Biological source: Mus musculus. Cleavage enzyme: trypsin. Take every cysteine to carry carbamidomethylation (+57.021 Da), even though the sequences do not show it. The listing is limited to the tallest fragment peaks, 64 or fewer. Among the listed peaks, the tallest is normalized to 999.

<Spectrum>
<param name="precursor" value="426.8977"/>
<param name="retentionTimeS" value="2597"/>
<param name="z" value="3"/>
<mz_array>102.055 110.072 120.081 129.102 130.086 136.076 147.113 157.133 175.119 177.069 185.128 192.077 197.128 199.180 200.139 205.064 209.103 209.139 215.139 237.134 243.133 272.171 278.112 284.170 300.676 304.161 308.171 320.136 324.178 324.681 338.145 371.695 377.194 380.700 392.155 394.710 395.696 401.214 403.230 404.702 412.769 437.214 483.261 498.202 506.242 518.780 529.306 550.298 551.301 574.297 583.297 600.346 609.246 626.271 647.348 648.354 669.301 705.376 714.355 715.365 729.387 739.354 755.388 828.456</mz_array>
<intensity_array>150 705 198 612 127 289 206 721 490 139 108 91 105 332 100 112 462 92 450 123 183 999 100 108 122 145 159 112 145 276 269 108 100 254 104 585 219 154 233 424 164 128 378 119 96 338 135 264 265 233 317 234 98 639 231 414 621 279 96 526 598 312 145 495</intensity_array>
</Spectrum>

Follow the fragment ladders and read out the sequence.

Precursor at m/z 426.8977 and 3+, hence neutral mass 1277.671 Da.

With water plus a proton (19.018) as the starting point, the y ladder from the C-terminus reads:
y1 175.119: +156.101 = R
y2 272.171: +97.052 = P
y3 401.214: +129.043 = E
y4 529.306: +128.092 = K
y5 600.346: +71.040 = A
y6 729.387: +129.041 = E
y7 828.456: +99.069 = V
Taking the last y ion from MH+ leaves 450.22 = unidentified residues

In the b series, reading runs from the N-terminus and begins at a proton (1.007):
b2 243.133: +242.126 = a gap that could be E + L/I, or K + N
b? 550.298: +307.165 = unidentified residues

The complement of y 828.456 lies 208.10 from b 243.133: a gap that could be A + H

These steps get as far as [242.126][208.10]VEAKEPR, leaving the gaps open.

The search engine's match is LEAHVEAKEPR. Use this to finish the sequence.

LE accounts for the 242.126 gap (calc. 242.127).
AH accounts for the 208.10 gap (calc. 208.096).
The whole peptide comes to 1277.673 Da, against 1277.671 measured.

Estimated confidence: almost certain
Peak identities:
ion	m/z
immonium E	102.055
immonium H	110.072
y1+	175.119
a2+	215.139
b2+	243.133
y2+	272.171
y5++	300.676
internal AHV	308.171
internal EAH-H2O	320.136
internal EAH	338.145
y3+	401.214
internal EAHV	437.214
y8++	483.261
y9++	518.780
y4+	529.306
b5+	550.298
y10-H2O++	574.297
y10++	583.297
y5+	600.346
y6+	729.387
y7+	828.456